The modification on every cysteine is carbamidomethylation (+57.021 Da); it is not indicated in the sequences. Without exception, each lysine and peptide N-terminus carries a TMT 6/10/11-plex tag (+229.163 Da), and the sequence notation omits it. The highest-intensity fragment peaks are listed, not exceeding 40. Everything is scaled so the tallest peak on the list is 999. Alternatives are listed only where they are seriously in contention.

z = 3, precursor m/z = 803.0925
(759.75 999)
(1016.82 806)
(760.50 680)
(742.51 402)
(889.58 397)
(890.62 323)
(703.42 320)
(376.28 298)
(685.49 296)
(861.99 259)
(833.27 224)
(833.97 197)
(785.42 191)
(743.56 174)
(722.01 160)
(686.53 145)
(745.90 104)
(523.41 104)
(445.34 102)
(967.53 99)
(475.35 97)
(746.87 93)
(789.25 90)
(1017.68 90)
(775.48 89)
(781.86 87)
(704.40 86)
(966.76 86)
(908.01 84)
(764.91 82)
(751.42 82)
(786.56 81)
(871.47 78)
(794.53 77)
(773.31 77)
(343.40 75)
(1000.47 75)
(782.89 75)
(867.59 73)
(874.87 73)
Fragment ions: 759.75 = b10^2+, 1016.82 = b15^2+, 742.51 = y5, 889.58 = y6, 703.42 = b9^2+, 376.28 = y1, 685.49 = y4, 861.99 = b12^2+, 833.27 = b11^2+, 743.56 = y5 iso1, 686.53 = y4 iso1, 445.34 = y6^2+, 475.35 = y2, 871.47 = b5, 343.40 = y4^2+, 1000.47 = b6
Best hit: YEDAYQ[+0.9840]YQNIFGPLVK, probability 80%

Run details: The sample is from Homo sapiens. The sample: fraction: 18. Cleavage enzyme: trypsin. Fragment spectra were generated by CID and measured on Orbitrap Fusion Lumos. Fragment tolerance: 0.5 m/z.